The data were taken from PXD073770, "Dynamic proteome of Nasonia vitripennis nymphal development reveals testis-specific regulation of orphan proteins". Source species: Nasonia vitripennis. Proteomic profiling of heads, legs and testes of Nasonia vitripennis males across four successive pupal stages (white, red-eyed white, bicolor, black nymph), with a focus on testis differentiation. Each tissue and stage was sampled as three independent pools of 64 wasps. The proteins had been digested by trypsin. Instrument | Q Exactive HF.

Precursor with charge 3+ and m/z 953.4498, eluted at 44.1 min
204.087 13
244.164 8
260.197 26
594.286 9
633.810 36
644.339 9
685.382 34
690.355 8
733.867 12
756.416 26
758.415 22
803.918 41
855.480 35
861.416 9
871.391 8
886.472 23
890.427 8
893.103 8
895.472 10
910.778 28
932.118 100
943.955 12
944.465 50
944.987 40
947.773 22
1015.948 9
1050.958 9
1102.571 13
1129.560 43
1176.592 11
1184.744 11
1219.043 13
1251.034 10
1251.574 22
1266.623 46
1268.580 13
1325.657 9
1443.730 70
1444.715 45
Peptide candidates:
* AC(+57.02)M(+15.99)EM(+15.99)GDKNPILSIHDQGAGGNGNVLK - 0.90
Mods: carbamidomethylation on C2, oxidation on M3 and oxidation on M5
Calculated monoisotopic mass: 2857.3157 Da
Backbone bonds with an ion: 9 of 26
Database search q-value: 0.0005
From protein: Phosphoribosylformylglycinamidine synthase (A0A7M7QV66)
Position in protein: 499-525
Organism: Nasonia vitripennis
Neutral mass: 2857.328 Da
Annotation: 260.197: y2, 633.810: y13++, 690.355: y14++, 733.867: y15++, 758.415: y8, 886.472: y10, 895.472: y18++, 947.773: parent-NH3+++, 1050.958: b19++, 1102.571: y22++, 1129.560: y12, 1266.623: y13